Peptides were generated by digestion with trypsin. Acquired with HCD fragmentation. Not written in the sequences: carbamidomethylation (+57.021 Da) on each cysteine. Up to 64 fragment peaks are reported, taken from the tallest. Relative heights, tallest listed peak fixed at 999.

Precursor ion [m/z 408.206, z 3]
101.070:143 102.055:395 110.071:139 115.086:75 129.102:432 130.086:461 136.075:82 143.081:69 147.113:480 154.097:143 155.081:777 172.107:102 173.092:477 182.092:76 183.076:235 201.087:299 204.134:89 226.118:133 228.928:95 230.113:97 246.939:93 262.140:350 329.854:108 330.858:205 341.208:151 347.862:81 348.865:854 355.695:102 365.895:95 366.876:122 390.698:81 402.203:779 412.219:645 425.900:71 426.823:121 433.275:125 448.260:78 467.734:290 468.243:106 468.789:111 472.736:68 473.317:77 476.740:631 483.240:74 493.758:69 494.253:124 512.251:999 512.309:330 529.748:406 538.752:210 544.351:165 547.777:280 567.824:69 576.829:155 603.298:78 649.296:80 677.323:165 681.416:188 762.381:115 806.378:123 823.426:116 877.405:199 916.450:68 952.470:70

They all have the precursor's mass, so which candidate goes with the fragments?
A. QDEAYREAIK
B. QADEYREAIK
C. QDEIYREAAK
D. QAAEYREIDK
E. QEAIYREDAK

Which one? D, QAAEYREIDK.

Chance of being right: 0.99
Identified fragments: 101.07 -> a1+, 102.06 -> imm. E, 115.09 -> internal-AA-CO, 129.10 -> y1-H2O+, 130.09 -> y1-NH3+, 136.08 -> imm. Y, 143.08 -> internal-AA, 147.11 -> y1+, 172.11 -> a2+, 173.09 -> internal-AE-CO, 182.09 -> b2-H2O+, 183.08 -> b2-NH3+, 201.09 -> internal-AE, 262.14 -> y2+, 402.20 -> precursor-H2O+++, 412.22 -> y6++, 467.73 -> y7-H2O++, 476.74 -> y7++, 529.75 -> b9-H2O++, 538.75 -> b9++, 547.78 -> y9++, 823.43 -> y6+, 952.47 -> y7+